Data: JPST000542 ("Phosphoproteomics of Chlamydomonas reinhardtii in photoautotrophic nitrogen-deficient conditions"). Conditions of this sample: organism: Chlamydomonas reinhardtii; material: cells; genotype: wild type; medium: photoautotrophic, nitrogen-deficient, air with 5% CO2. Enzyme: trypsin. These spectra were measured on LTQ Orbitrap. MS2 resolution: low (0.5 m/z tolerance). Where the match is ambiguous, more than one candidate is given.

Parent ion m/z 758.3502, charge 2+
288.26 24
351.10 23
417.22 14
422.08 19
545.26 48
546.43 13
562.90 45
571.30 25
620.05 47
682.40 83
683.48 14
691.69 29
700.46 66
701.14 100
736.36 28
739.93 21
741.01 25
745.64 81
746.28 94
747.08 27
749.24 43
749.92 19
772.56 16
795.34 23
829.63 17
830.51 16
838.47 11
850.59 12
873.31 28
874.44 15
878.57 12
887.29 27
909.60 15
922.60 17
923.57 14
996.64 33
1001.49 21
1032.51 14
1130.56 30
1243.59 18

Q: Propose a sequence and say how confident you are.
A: {"[Gln->pyro-Glu]-QLS[Phospho]GASNLHQELR": "good"}

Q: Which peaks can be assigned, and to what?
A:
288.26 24 y2
351.10 23 b4-H3PO4
417.22 14 y3
422.08 19 b5-H3PO4
545.26 48 y4
546.43 13 y4 13C
562.90 45 y10²⁺
571.30 25 unassigned
620.05 47 unassigned
682.40 83 y5
683.48 14 y5 13C
691.69 29 unassigned
700.46 66 unassigned
701.14 100 unassigned
736.36 28 b8-H3PO4
739.93 21 unassigned
741.01 25 unassigned
745.64 81 unassigned
746.28 94 unassigned
747.08 27 unassigned
749.24 43 p-H2O²⁺
749.92 19 unassigned
772.56 16 unassigned
795.34 23 y6
829.63 17 unassigned
830.51 16 unassigned
838.47 11 unassigned
850.59 12 unassigned
873.31 28 b9-H3PO4
874.44 15 b9-H3PO4 13C
878.57 12 unassigned
887.29 27 unassigned
909.60 15 y7
922.60 17 unassigned
923.57 14 unassigned
996.64 33 y8
1001.49 21 b10-H3PO4
1032.51 14 unassigned
1130.56 30 b11-H3PO4
1243.59 18 b12-H3PO4

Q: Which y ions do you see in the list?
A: y2, y3, y4, y5, y6, y7, y8 and y10.